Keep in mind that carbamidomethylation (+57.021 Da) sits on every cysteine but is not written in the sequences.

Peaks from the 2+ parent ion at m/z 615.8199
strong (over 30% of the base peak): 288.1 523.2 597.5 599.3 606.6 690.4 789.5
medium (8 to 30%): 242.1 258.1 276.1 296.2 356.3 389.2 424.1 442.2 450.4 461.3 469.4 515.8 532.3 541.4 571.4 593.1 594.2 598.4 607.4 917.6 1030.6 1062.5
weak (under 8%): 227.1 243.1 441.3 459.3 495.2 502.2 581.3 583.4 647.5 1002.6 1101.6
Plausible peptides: {"EALQVASANAEK": 0.99}
Chemical formula: C51H87N15O20
Mass error: +0.1 ppm
Matched intensity: 59%
Backbone bonds with an ion: 8 of 11
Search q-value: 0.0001
Protein match: Release factor glutamine methyltransferase (prmC, P45873)
Location: 150-161
Organism: Bacillus subtilis
Order not shown by the fragments: A6-S7, N9-A10, E11-K12
Fragment matches: [(258.1, "y2-H2O+"), (276.1, "y2+"), (296.2, "b3-H2O+"), (424.1, "b4-H2O+"), (442.2, "b4+"), (450.4, "y9-H2O++"), (459.3, "y9++"), (461.3, "y4+"), (515.8, "y10++"), (523.2, "b5-H2O+"), (532.3, "y5+"), (541.4, "b5+"), (606.6, "p-H2O++"), (690.4, "y7+"), (789.5, "y8+"), (917.6, "y9+"), (1030.6, "y10+"), (1101.6, "y11+")]

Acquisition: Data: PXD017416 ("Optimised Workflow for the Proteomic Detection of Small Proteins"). Organism: Bacillus subtilis subsp. subtilis str. 168. Sample details: strain: 168 trp+; material: cells; extract: trypsin digest; method: LTQ Orbitrap Elite, CID. The digestion used trypsin. Peptides were fragmented with CID. Fragments were measured at unit resolution, so match them within 0.5 m/z.